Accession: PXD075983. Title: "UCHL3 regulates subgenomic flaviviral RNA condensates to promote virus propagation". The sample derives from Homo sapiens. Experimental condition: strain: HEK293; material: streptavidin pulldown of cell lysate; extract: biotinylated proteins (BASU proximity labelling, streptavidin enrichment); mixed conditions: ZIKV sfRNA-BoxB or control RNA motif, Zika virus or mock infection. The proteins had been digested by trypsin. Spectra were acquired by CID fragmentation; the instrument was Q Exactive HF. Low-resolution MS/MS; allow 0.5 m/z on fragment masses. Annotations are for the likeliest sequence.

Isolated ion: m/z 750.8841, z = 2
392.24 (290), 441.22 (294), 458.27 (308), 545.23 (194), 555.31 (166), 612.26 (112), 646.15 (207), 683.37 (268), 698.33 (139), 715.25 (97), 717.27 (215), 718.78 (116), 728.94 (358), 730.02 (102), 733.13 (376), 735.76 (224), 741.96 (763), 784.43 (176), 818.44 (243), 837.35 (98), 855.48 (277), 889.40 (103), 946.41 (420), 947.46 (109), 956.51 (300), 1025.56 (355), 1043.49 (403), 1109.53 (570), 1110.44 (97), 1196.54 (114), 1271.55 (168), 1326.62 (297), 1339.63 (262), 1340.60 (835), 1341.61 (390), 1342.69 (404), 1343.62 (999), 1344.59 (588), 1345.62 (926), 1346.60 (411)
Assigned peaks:
458.27: y4
545.23: y5 +S
717.27: y7 +AT
818.44: y8 +T
889.40: y9 +A
946.41: y10 +G
1109.53: y11 +Y
392.24: b1 +[+304.2071]-S
555.31: b2 +Y
612.26: b3 +G
683.37: b4 +A
784.43: b5 +T
855.48: b6 +A
956.51: b7 +T
1043.49: b8 +S
1326.62: b11 +PGE
441.22: y4-NH3
837.35: b6-H2O
1025.56: b8-H2O
741.96: p-H2O(2+)
947.46: y10 M+1
1110.44: y11 M+1
Best hit: [+304.2071]-SYGATATSPGER
Match confidence: 0.99
PTMs: a TMTpro tag on the N-terminus; Error: -0.3 ppm; From protein: Adenosine 3'-phospho 5'-phosphosulfate transporter 1 (SLC35B2, Q8TB61); Location: 137-148; Order not shown by the fragments: P9-E11